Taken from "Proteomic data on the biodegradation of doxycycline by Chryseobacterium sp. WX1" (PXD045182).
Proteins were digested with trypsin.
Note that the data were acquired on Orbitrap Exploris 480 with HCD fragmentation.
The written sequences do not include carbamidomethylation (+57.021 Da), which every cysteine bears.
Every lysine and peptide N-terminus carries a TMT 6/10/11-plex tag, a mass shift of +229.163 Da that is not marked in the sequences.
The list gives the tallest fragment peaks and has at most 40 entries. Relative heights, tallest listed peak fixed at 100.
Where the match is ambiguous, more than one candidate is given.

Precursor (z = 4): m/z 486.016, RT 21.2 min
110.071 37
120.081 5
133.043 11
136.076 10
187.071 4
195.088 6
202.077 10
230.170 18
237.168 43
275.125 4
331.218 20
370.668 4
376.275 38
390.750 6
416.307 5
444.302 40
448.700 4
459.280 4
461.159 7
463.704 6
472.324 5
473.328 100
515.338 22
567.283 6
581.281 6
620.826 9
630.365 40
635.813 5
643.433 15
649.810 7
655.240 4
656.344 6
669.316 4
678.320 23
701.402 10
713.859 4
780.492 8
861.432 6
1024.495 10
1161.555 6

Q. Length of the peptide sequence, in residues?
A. 13 amino acid residues.

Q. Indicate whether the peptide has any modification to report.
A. Yes, this peptide has deamidation on N4.

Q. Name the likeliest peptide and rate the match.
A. TLAN(deam)ACYHHGIPK (prob. 99%)

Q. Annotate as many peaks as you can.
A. 376.275 y1 | 473.328 y2 | 237.168 y2^2 | 643.433 y4 | 780.492 y5 | 390.750 y5^2 | 459.280 y6^2 | 620.826 y8^2 | 656.344 y9^2 | 713.859 y10^2 | 331.218 b1 | 444.302 b2 | 515.338 b3 | 630.365 b4 | 701.402 b5 | 861.432 b6 | 1024.495 b7 | 1161.555 b8 | 581.281 b8^2 | 649.810 b9^2 | 678.320 b10^2 | 669.316 b10-H2O^2 | 416.307 a2 | 187.071 internal AN(deam) | 195.088 internal HG | 275.125 internal HH | 461.159 internal CYH | 110.071 immonium H | 133.043 immonium C(cam) | 136.076 immonium Y | 230.170 tag ion

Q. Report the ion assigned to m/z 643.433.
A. The signal at m/z 643.433 is annotated y4: the last 4 residues (GIPK), charge 1+.

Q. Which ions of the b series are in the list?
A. b1, b2, b3, b4, b5, b6, b7, b8, b9 and b10.